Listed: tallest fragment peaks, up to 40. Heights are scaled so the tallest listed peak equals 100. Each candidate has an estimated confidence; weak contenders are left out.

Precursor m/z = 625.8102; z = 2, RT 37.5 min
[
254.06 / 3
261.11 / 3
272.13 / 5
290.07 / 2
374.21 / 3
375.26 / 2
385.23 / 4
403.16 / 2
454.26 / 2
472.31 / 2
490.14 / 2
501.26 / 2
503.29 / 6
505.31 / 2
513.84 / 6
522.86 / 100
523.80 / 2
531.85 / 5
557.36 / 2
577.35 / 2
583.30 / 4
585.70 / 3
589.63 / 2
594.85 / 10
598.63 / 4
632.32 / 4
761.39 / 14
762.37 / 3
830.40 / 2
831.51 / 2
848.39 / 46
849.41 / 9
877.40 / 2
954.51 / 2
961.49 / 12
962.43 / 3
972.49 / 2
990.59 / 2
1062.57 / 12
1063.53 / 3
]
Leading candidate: TSTLSEEEINK (very strong)
Error: +1.7 ppm; Bond coverage: 8 of 10; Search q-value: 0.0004; Protein match: Chaperone protein DnaK (dnaK, Q49539); Stretches of unproven order: T1-S2, N10-K11
Peak identities:
y(9)-H2O++: 522.86
y(7): 848.39
y(6): 761.39
y(9): 1062.57
y(8): 961.49
y(7) isotope: 849.41
y(4): 503.29
b(3)-H2O: 272.13
y(9)++: 531.85
b(4)-H2O: 385.23
y(5): 632.32
y(3): 374.21
y(9) isotope: 1063.53
y(2): 261.11
y(6) isotope: 762.37
y(7)-H2O: 830.40
b(9): 990.59
b(8): 877.40
b(9)-H2O: 972.49
y(7)-H2O isotope: 831.51

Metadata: Species in the dataset: Mesomycoplasma hyopneumoniae 232 and Mycoplasma feriruminatoris. Sample conditions: strain: 232; material: cells; medium: Hayflick medium without glucose with 0.5% sodium pyruvate; time: 48 h growth. The peptides come from proteins digested with trypsin. Instrument used: LTQ Orbitrap Velos. Fragmentation used: CID. The fragment scans are low resolution (about ±0.5 m/z).